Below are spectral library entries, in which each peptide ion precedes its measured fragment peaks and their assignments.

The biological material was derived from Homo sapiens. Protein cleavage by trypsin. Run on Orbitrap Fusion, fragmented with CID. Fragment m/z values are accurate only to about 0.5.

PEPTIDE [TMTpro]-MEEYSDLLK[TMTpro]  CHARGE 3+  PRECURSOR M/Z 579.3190
282.7;1%
339.4;2%
388.2;2%
429.3;9% <b4++>
450.5;3%
451.3;65% <y1>
452.3;12% <y1 M+1>
453.4;1%
472.9;1%
521.3;5% <b6-H2O++>
523.8;1%
530.3;4% <b6++>
546.4;1%
552.4;1%
561.3;2%
562.3;3%
563.3;4%
564.4;28% <y2>
565.4;8% <y2 M+1>
566.3;1%
567.8;2%
570.8;4%
573.3;2%
586.8;18% <b7++ or y7++>
587.4;18%
620.5;1%
634.6;3%
642.6;2%
643.5;100% <b8++>
644.4;16%
677.5;1% <y3>
694.3;3% <b3>
695.4;1% <b3 M+1>
857.4;2% <b4>
1059.5;10% <b6>
1060.5;5% <b6 M+1>
1061.5;2%
1172.5;2% <b7>
Estimated confidence: very high, 99%

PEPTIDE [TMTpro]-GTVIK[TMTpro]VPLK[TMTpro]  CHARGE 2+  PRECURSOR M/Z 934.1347
451.3;20% <y1>
463.3;8% <b2>
562.4;7% <b3>
596.9;7%
603.7;5%
661.5;100% <y3>
662.5;9% <y3 M+1>
675.4;18% <b4>
709.1;12% <b8++>
723.3;6%
760.6;22% <y4>
761.6;5% <y4 M+1>
781.8;4%
847.3;4%
853.4;5%
854.5;31%
855.8;4%
866.6;4%
876.1;7%
878.4;5%
881.3;6%
897.1;5%
898.4;4%
901.8;12%
902.8;14%
905.2;6%
909.7;7%
910.8;6%
913.7;8%
916.5;15%
918.2;11%
920.3;5%
921.3;5%
922.7;11%
925.3;19% <prec-H2O++>
993.2;5%
1040.8;5%
1079.6;5%
1106.8;4%
1107.8;44% <b5>
1108.8;10% <b5 M+1>
1169.0;5%
1178.9;11%
1192.9;22% <y5>
1193.9;7% <y5 M+1>
1206.1;9%
1206.9;93% <b6>
1207.9;24% <b6 M+1>
1306.0;9% <y6>
1321.1;5%
1322.4;6%
1323.2;8%
1405.0;5% <y7>
1417.1;14% <b8>
1418.2;4% <b8 M+1>
1638.2;10%
1707.1;5%
1708.3;10%
1709.2;16%
1710.2;13%
1711.2;19%
1712.2;25%
1713.2;23%
1714.3;7%
Estimated confidence: very high, 99%

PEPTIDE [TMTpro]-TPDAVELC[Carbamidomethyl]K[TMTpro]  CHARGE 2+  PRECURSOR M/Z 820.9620
362.2;9%
378.2;8% <a1>
404.2;8%
406.3;53% <b1>
451.4;24% <y1>
519.4;8%
611.4;31% <y2>
618.4;43% <b3>
619.4;13% <b3 M+1>
632.4;23%
633.5;12%
666.7;16%
667.6;9%
689.4;16% <b4>
724.5;32% <y3>
725.6;10% <y3 M+1>
756.8;12%
757.8;27%
767.9;8%
770.8;8%
773.2;16%
775.7;9%
788.6;18% <b5>
789.4;11%
790.4;9%
794.7;11%
798.8;24%
803.2;9%
804.6;21%
806.1;17%
809.4;8%
812.0;78% <prec-H2O++>
853.5;29% <y4>
875.3;17%
892.9;9%
915.4;9%
917.6;24% <b6>
942.0;8%
948.6;9%
952.6;13% <y5>
974.5;9%
1007.5;11%
1008.6;32%
1009.6;13%
1023.7;33% <y6>
1024.6;17% <y6 M+1>
1030.6;16% <b7>
1052.6;9%
1152.2;21%
1153.1;12%
1154.0;31%
1154.7;8%
1190.6;13% <b8>
1235.7;100% <y8>
1236.7;31% <y8 M+1>
1409.8;8%
1480.8;10%
1481.8;40%
1482.9;24%
1483.8;11%
1484.8;58%
1485.9;34%
1486.8;43%
1487.8;15%
Estimated confidence: very high, 99%

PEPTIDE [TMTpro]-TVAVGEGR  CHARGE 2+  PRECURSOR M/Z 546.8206
215.1;8% <y2-NH3>
230.2;10%
232.2;77% <y2>
233.2;9%
288.1;5%
323.2;6%
383.2;6%
401.1;11% <y4-NH3>
406.3;14% <b1>
418.2;6% <y4>
430.9;7%
451.3;10%
475.0;19%
487.3;5% <b2-H2O>
505.3;19% <b2>
506.6;12%
507.3;45%
511.2;7%
515.2;7%
517.4;12% <y5>
524.0;6%
525.1;23%
526.1;20%
527.2;6%
529.2;21%
530.1;7%
531.8;10%
532.5;9%
534.3;8%
535.4;25%
537.7;54% <prec-H2O++>
538.4;30%
541.2;12%
576.4;21% <b3>
588.3;11% <y6>
607.3;6%
675.4;31% <b4>
676.3;30%
687.4;18% <y7>
732.4;26% <b5>
741.0;16%
742.0;9%
742.9;8%
788.4;8%
833.5;7% <a6>
860.8;11%
861.5;100% <b6>
862.4;28% <b6 M+1>
863.5;23%
864.5;8%
918.6;11% <b7>
919.9;10%
920.5;7%
932.6;12%
933.5;44%
934.5;38%
935.5;67%
936.5;87%
937.5;97%
938.5;63%
939.5;21%
963.5;8%
965.5;7%
966.5;6%
Estimated confidence: very high, 99%